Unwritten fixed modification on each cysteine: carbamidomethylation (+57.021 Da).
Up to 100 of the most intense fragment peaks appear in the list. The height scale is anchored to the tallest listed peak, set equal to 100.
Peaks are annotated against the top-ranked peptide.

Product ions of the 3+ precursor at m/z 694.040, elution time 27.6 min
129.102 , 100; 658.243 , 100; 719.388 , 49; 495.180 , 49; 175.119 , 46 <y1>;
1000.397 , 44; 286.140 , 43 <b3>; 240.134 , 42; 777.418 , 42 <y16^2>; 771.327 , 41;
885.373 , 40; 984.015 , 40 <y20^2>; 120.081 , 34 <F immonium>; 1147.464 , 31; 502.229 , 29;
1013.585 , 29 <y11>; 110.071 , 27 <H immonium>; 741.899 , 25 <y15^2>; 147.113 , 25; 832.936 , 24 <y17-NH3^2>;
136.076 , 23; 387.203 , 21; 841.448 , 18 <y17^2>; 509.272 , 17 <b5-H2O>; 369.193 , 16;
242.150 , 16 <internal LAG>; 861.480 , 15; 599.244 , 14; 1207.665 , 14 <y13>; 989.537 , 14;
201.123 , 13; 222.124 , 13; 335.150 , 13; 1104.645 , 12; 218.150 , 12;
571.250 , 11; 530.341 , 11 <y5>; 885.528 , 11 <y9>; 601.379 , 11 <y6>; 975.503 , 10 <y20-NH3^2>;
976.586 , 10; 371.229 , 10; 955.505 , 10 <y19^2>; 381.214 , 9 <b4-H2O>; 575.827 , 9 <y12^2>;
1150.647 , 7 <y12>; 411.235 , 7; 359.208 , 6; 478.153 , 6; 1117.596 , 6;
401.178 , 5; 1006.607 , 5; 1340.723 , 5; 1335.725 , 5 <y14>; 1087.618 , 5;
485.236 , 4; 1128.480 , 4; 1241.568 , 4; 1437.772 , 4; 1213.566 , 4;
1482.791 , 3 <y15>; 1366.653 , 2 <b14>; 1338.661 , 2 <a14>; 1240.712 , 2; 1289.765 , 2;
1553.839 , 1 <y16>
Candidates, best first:
1) IGDLQAFQGHGAGNLAGLKGR | 99%
Molecular formula: C90H146N30O27
Matched intensity: 36%
Source protein: Amino acid transporter heavy chain SLC3A2 (SLC3A2, P08195)
Location: 227-247
Organism: Homo sapiens
Precursor neutral mass: 2079.098 Da

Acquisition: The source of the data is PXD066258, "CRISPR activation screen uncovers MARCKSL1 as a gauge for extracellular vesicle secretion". Sample from Homo sapiens. The study asks how cells balance plasma membrane budding and late endosome fusion in extracellular vesicle release, following up a CRISPRa screen that identified MARCKSL1 as a regulator of CD63 surface display. These runs are gel bands from TurboID proximity biotinylation pull-downs used to find MARCKSL1 interaction partners in human cells. Protease used: trypsin. Fragmentation mode: HCD.